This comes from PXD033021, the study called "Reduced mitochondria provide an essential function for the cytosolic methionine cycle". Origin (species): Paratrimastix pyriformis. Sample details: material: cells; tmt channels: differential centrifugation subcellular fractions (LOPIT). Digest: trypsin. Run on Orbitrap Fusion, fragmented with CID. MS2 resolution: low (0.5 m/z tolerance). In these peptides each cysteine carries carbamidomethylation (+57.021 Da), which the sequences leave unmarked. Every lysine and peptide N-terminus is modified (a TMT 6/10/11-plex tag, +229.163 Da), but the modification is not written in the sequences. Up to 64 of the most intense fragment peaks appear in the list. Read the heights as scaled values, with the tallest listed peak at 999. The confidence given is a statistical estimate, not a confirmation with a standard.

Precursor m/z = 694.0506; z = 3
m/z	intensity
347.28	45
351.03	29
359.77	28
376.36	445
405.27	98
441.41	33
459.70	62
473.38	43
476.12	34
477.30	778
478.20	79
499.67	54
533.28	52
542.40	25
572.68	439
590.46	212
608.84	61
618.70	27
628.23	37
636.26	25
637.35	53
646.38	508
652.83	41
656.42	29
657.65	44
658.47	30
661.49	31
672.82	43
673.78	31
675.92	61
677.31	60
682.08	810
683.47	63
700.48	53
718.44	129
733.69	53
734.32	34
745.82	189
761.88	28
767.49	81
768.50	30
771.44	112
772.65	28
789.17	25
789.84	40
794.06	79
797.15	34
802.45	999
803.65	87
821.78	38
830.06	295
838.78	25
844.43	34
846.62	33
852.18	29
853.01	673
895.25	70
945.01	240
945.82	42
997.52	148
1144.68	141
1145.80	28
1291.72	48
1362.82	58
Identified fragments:
ion	m/z
y1	376.36
y2	477.30
y3	590.46
y4	718.44
y7²⁺	542.40
b4	656.42
b5	771.44
b7	997.52
b8	1144.68
b8²⁺	572.68
b9	1291.72
b9²⁺	646.38
b10	1362.82
b10²⁺	682.08
b11²⁺	745.82
b12²⁺	802.45
b13²⁺	853.01
y4-H2O	700.48
y2 iso1	478.20
b8 iso1	1145.80
ID: TPIDDPEFFAQLTK
How sure: firm, 99%
Other contenders: none
Calculated mass: 2079.1294 Da; Precursor error: +0.3 ppm; Matched intensity: 71%; Bond coverage: 9 of 13; Source protein: Radical SAM core domain-containing protein (PAPYR_1371, A0ABQ8UUS1); Taxon: Paratrimastix pyriformis; Measured neutral mass: 2079.130 Da